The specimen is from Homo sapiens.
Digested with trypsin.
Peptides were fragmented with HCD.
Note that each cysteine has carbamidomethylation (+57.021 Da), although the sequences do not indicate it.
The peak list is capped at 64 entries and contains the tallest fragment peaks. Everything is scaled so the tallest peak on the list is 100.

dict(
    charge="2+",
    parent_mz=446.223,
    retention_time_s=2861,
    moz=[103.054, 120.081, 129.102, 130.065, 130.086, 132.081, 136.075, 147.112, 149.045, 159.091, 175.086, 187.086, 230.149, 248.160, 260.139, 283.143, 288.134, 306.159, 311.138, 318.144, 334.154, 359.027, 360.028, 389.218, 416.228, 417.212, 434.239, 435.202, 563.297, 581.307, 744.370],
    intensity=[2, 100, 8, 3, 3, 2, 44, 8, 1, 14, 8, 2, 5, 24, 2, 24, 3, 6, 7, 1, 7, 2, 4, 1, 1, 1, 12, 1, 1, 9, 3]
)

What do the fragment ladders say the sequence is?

Neutral precursor mass: 890.431 Da, from m/z 446.223 at charge 2+.

y ladder, starting at 19.018 for water plus a proton, read from the C-terminus:
y1 147.112: +128.094 = K
y2 248.160: +101.048 = T
y3 434.239: +186.079 = W
y4 581.307: +147.068 = F
y5 744.370: +163.063 = Y
From the end of the y ladder to the whole peptide (MH+): 147.07 = F

Spectrum assigned to FYFWTK (calc. 890.433 Da).

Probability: 99%
Identified fragments: y_1 at 147.112; y_2 at 248.160; y_3 at 434.239; y_4 at 581.307; y_5 at 744.370; b_2 at 311.138; y_1-H2O at 129.102; y_1-NH3 at 130.086; y_2-H2O at 230.149; y_3-H2O at 416.228; y_3-NH3 at 417.212; y_4-H2O at 563.297; a_2 at 283.143; int WT-CO at 260.139; int WT at 288.134; int FW-CO at 306.159; int FW at 334.154; int FWT at 435.202; immonium F at 120.081; immonium Y at 136.075; immonium W at 159.091